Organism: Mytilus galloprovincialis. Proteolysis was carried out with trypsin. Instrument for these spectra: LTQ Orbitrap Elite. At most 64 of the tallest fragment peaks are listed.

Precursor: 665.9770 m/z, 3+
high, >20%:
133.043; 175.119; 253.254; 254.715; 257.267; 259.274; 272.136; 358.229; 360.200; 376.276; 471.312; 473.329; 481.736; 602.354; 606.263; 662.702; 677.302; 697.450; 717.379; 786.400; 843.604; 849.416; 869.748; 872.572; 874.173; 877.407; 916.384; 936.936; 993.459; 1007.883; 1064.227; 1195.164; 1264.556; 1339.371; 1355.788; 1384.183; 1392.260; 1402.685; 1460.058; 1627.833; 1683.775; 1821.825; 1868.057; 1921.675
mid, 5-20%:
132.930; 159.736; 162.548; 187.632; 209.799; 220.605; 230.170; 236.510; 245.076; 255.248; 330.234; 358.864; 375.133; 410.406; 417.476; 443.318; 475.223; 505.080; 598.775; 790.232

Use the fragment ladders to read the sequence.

Precursor m/z 665.9770 at 3+ works out to 1994.909 Da neutral mass.

Stepping through the y ions from the C-terminus, beginning from water plus a proton (19.018):
y1 175.119: +156.101 = R
y3 360.200: +185.081 = tentatively A + N, or G + Q, order unknown
y4 475.223: +115.023 = D
y5 606.263: +131.040 = M
y6 677.302: +71.039 = A
Gap between the last y ion and the whole peptide (MH+): 1318.61 = a gap, not read here

Series: b; read from: N-terminus; start: a proton (1.007):
b1 358.229: +357.222 = Q with the terminal +229.16
b2 471.312: +113.083 = L/I
b3 602.354: +131.042 = M
b4 717.379: +115.025 = D
b5 877.407: +160.028 = C(+57.02)

Between the cleavages of b 877.407 and y 677.302, by the precursor mass: 442.21 = a gap, not read here

These steps get as far as [+229.1629]-QLMDC[+57.0215](442.21 Da)AMD(185.081 Da)R, leaving the gaps open. L = Leu or Ile.

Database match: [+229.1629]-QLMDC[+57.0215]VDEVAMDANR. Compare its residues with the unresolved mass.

VDEV accounts for the 442.21 gap (calc. 442.206).
AN accounts for the 185.081 gap (calc. 185.080).
Its calculated mass is 1994.906 Da, and the precursor gives 1994.909.

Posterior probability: 0.99
What each peak is:
| m/z | ion |
|---|---|
| 175.119 | y1 |
| 360.200 | y3 |
| 475.223 | y4 |
| 606.263 | y5 |
| 677.302 | y6 |
| 358.229 | b1 |
| 471.312 | b2 |
| 602.354 | b3 |
| 717.379 | b4 |
| 877.407 | b5 |
| 1821.825 | b14 |
| 272.136 | y2-NH3 |
| 330.234 | a1 |
| 443.318 | a2 |
| 849.416 | a5 |
| 375.133 | int. DC[+57.0215]V |
| 133.043 | immonium C(cam) |
| 230.170 | intact tag |